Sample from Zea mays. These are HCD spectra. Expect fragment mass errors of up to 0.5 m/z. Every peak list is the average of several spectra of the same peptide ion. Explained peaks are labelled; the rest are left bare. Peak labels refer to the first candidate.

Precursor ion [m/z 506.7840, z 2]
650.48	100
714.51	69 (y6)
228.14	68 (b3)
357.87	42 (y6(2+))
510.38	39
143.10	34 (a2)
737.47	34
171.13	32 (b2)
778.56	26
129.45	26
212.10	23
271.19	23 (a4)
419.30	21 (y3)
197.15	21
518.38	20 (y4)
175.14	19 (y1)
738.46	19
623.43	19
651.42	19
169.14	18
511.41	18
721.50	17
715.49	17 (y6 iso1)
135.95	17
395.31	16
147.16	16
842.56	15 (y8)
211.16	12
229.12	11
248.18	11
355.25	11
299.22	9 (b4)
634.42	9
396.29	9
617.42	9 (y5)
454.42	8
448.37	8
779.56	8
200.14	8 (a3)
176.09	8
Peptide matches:
1. VAGAPVVPM[Oxidation]R: firm
Monoisotopic mass: 1011.5535 Da